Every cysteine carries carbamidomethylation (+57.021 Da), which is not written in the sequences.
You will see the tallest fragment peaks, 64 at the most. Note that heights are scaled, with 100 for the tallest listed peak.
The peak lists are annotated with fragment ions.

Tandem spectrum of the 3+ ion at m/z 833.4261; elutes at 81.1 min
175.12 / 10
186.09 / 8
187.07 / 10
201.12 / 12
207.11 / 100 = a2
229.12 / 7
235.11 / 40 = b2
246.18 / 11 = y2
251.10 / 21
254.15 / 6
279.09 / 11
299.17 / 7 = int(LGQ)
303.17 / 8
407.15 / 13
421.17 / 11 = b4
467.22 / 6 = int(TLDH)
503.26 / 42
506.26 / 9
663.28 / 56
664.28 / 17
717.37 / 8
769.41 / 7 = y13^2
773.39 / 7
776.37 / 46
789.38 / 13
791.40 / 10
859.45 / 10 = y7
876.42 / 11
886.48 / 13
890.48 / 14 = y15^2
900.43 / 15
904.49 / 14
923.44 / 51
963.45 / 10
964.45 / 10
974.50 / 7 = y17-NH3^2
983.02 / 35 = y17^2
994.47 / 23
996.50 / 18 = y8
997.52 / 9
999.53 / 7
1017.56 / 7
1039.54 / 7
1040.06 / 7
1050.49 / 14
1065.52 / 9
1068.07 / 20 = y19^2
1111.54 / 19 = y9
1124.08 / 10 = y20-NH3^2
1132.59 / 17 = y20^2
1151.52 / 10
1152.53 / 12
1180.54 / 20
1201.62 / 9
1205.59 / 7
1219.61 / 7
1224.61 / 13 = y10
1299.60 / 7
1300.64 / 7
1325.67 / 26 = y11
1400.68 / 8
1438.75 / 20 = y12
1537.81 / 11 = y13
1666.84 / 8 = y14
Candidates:
1. SFEGLGQLEVLTLDHNQ[+0.9840]LQEVK: 40%
2. SFEGLGQLEVLTLDHNQLQ[+0.9840]EVK: 35%
3. SFEGLGQLEVLTLDHN[+0.9840]QLQEVK: 25%
Too few site-determining ions to place the modification firmly.
Observed mass: 2497.256 Da

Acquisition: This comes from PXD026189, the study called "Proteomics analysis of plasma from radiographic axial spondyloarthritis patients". The sample material stems from Homo sapiens. The sample: material: depleted plasma; treatment: adalimumab; clinical group: axial spondyloarthritis, non-responder. Digestion of the proteins employed trypsin. The mass spectrometer used for acquisition was Q Exactive HF.